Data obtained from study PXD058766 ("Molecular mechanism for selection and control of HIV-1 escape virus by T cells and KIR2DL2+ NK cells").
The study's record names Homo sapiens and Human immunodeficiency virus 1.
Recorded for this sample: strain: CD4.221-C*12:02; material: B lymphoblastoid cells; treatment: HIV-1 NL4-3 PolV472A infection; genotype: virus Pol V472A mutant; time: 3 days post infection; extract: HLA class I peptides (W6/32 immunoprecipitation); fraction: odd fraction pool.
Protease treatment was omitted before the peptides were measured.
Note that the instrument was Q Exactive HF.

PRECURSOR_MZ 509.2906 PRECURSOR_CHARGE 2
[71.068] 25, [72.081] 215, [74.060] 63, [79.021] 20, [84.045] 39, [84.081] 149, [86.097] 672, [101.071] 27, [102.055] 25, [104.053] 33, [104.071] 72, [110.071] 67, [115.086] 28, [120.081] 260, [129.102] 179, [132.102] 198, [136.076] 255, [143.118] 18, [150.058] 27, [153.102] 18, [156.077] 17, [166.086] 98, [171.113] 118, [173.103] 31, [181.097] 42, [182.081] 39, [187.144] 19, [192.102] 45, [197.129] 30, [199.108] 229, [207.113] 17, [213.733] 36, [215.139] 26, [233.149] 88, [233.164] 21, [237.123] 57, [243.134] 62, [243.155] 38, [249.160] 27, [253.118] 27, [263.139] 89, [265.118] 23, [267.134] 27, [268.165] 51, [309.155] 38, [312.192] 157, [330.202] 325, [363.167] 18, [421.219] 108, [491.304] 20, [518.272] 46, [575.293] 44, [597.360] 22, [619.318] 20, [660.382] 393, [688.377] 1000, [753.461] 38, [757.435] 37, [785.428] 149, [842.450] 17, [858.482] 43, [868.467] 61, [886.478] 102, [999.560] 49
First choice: YTRPGLPTL
Confidence: 99%
Close rivals: n/a
Modifications: none
Molecular formula: C47H76N12O13
Calculated monoisotopic mass: 1016.5655 Da
Precursor mass error: +1.1 ppm
Bond coverage: 7 of 8
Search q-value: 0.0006
From protein: Zinc finger protein 512B (ZNF512B, Q96KM6)
Residues: 724-732
Species: Homo sapiens
Residues the ladder does not order: Y1-T2
Ion assignments:
immonium T: 74.060
immonium L/I: 86.097
y1: 132.102
immonium Y: 136.076
internal GL-CO: 143.118
internal GL: 171.113
internal PT-H2O: 181.097
internal PT: 199.108
y2-H2O: 215.139
y2: 233.149
a2: 237.123
b2: 265.118
internal PGL: 268.165
y3-H2O: 312.192
y3: 330.202
b3: 421.219
b4: 518.272
b5: 575.293
y6: 597.360
a6: 660.382
b6: 688.377
y7: 753.461
a7: 757.435
b7: 785.428
a8: 858.482
b8-H2O: 868.467
b8: 886.478